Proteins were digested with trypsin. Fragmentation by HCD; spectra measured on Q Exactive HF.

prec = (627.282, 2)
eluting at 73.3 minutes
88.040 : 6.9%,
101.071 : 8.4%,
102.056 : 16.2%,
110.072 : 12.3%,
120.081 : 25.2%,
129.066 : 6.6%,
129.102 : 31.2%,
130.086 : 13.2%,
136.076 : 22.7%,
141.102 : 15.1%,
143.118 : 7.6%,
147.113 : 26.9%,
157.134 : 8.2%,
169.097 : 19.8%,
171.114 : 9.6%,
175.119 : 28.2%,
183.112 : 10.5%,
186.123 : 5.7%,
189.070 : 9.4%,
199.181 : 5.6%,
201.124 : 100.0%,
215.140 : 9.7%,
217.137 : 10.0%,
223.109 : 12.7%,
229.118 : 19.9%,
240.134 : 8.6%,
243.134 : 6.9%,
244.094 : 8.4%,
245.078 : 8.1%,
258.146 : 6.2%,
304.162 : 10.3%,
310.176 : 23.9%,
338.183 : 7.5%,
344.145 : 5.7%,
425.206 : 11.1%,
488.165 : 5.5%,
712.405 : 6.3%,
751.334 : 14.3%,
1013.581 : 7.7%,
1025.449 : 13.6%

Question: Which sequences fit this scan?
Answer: DLDENELDYK, probability 99%

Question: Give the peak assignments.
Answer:
88.04  a1+
102.06  imm E
129.10  y1-H2O+
130.09  y1-NH3+
136.08  imm Y
147.11  y1+
201.12  a2+
215.14  int(EL-CO)
229.12  b2+
243.13  int(EL)
244.09  int(EN)
245.08  int(DE)
310.18  y2+
344.15  b3+
425.21  y3+
488.17  int(DENE)
1025.45  y8+

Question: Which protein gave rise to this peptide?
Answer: Sensitive to high expression protein 9, mitochondrial (C01H6.8, A5JYT3, Caenorhabditis elegans), residues 68 to 77.

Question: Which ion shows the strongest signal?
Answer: The m/z 201.124 peak is a2+, meaning the first 2 residues (DL), charge 1+, minus CO.

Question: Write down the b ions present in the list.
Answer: b2 and b3.

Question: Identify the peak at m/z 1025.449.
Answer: m/z 1025.449 corresponds to y8+, i.e. the last 8 residues (DENELDYK), charge 1+.